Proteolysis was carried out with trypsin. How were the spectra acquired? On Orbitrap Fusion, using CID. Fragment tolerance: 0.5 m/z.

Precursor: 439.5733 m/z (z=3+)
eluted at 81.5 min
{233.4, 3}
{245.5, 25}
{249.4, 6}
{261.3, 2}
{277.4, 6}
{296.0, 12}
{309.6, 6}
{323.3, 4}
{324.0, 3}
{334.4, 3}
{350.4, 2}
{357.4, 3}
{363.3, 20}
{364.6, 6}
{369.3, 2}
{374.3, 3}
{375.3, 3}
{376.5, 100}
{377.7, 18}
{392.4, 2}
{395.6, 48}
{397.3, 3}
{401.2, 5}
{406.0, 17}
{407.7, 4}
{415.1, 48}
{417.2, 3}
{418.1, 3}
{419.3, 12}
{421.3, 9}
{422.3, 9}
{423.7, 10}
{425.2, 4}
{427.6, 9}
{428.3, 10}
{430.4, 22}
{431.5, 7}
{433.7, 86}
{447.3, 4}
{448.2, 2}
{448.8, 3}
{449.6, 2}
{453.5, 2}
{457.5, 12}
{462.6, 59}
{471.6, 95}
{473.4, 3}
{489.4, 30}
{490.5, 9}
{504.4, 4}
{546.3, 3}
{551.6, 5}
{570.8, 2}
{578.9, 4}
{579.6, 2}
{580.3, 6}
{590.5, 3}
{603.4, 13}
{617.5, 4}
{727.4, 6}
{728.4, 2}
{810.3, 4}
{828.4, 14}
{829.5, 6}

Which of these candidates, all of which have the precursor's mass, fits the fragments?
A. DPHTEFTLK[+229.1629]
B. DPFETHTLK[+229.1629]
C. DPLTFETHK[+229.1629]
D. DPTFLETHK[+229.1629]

The answer is A, DPHTEFTLK[+229.1629]. The counts of b and y ions that match are 14 for A, 10 for B, 3 for C and 3 for D.

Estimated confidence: 95%
Fragment annotation: y2++ (245.5) | y3++ (296.0) | y1 (376.5) | y1 isotope (377.7) | b7-H2O++ (406.0) | b7++ (415.1) | b8-H2O++ (462.6) | b8++ (471.6) | y2 (489.4) | y2 isotope (490.5) | b5 (580.3) | y3 (590.5) | b6 (727.4) | b6 isotope (728.4) | b7 (828.4) | b7 isotope (829.5)